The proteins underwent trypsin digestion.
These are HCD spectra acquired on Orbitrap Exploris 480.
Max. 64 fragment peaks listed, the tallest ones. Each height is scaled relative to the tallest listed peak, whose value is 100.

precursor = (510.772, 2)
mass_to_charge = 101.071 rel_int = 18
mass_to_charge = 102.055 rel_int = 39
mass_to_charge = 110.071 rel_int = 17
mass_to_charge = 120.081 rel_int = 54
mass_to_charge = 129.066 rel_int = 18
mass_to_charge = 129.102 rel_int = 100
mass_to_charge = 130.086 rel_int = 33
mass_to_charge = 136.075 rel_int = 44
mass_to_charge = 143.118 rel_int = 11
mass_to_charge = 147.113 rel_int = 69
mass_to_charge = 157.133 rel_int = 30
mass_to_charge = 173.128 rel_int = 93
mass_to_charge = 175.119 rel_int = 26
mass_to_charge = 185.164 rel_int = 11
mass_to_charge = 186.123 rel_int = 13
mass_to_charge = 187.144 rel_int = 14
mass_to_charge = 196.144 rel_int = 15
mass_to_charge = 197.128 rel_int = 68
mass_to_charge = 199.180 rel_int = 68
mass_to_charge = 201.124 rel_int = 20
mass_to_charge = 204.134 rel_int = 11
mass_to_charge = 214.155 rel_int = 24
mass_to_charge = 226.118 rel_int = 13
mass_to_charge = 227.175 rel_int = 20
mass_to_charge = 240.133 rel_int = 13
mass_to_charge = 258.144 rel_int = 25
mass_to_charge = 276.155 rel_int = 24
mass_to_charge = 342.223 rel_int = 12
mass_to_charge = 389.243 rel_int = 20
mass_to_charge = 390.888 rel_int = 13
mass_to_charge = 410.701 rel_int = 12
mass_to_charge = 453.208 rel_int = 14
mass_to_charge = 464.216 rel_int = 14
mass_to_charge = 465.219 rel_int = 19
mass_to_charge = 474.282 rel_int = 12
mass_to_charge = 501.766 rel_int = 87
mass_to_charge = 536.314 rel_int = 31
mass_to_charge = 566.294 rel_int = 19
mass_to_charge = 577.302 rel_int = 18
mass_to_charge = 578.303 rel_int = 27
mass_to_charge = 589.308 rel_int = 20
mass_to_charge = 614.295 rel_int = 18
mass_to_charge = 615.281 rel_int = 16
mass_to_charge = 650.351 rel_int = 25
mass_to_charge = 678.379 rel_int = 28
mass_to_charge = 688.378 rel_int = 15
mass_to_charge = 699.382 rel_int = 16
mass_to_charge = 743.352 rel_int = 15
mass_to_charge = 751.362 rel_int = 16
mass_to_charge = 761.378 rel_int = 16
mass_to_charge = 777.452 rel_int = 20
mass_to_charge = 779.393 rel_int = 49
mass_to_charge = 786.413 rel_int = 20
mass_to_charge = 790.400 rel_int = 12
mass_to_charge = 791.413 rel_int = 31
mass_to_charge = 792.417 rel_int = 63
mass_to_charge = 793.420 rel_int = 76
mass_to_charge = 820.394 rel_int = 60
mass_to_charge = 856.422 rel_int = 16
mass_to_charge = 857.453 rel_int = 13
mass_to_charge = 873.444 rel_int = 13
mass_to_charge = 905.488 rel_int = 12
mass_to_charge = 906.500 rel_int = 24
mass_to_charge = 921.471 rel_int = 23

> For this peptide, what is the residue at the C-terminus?
It is lysine (K).

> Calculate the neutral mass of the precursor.
1019.529 Da, i.e. (m/z − 1.00728) × 2.

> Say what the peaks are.
147.113,y1 +K
276.155,y2 +E
389.243,y3 +L
650.351,y5 +NF
779.393,y6 +E
129.102,y1-H2O
130.086,y1-NH3
258.144,y2-H2O
761.378,y6-H2O
614.295,b5-H2O
615.281,b5-NH3
856.422,b7-H2O
101.071,a1
214.155,a2
501.766,parent-H2O^2
102.055,immonium E
120.081,immonium F

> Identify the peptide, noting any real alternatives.
QIENFLEK
Confidence: confident, 99%

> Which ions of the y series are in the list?
y1, y2, y3, y5 and y6.